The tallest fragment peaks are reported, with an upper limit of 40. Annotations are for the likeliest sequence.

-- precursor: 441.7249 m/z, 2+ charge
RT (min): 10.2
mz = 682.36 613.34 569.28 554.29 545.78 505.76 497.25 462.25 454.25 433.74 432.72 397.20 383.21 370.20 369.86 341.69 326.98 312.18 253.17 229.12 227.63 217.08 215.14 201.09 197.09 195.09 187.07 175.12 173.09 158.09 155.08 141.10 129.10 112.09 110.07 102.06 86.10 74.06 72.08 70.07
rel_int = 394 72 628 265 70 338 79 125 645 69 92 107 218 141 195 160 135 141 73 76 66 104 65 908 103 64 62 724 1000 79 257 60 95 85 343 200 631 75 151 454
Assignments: 86.10 imm L/I, 102.06 imm E, 110.07 imm H, 112.09 imm R-17, 158.09 y(1)-17, 173.09 a(2), 175.12 y(1), 187.07 int. DA, 201.09 b(2), 227.63 y(4)^2, 229.12 int. LD, 312.18 y(2), 341.69 y(6)^2, 383.21 y(3), 397.20 y(7)-18^2, 432.72 precursor-18^2, 454.25 y(4), 569.28 y(5), 682.36 y(6)
Candidate sequences:
1. AELDAAHR: almost certain
PTMs: none
Monoisotopic mass: 881.4355 Da
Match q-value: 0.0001
Protein's organism: Frankia alni
Precursor neutral mass: 881.435 Da

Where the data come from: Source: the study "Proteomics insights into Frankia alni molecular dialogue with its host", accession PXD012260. organism=Frankia alni ACN14a. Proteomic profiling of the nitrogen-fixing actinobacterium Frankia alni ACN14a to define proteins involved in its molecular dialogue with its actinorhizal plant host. Recorded for this sample: strain: ACN14a. Enzyme used for proteolysis: trypsin. The measurements were made on Q Exactive.